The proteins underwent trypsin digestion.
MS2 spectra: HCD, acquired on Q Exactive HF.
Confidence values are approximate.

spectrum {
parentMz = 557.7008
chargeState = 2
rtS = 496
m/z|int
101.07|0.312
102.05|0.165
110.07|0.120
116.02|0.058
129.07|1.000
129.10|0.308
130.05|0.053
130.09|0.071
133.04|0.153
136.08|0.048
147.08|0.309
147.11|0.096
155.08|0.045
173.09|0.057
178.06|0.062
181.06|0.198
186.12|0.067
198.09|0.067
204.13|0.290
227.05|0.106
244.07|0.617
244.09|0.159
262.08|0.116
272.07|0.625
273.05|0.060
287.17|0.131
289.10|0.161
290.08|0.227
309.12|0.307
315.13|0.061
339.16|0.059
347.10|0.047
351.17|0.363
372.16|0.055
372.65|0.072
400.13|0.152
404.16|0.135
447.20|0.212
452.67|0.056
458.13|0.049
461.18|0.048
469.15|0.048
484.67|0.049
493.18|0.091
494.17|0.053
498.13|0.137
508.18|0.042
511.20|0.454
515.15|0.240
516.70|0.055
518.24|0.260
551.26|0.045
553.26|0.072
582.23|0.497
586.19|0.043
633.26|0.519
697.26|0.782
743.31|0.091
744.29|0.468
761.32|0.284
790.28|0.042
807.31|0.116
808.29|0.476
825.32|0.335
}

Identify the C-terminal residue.
Lysine (K).

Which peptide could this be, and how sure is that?
1. EC(cam)QDAC(cam)M(ox)GK (confidence 99%)

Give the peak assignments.
101.07 is immonium Q, 102.05 is a1+, 129.10 is y1-H2O+, 130.09 is y1-NH3+, 133.04 is immonium C(cam), 147.11 is y1+, 186.12 is y2-H2O+, 204.13 is y2+, 244.09 is int. QD, 262.08 is a2+, 272.07 is b2-H2O+, 287.17 is y3-CH4SO+, 289.10 is int. C(cam)Q, 290.08 is b2+, 315.13 is int. QDA, 347.10 is int. DAC(cam), 351.17 is y3+, 400.13 is b3-H2O+, 404.16 is y7-H2O++, 447.20 is y4-CH4SO+, 461.18 is y8-CH4SO++, 484.67 is y8-NH3++, 493.18 is y8++, 494.17 is y4-NH3+, 511.20 is y4+, 515.15 is b4-H2O+, 518.24 is y5-CH4SO+, 582.23 is y5+, 586.19 is b5-H2O+, 633.26 is y6-CH4SO+, 697.26 is y6+, 761.32 is y7-CH4SO+, 807.31 is y7-H2O+, 808.29 is y7-NH3+, 825.32 is y7+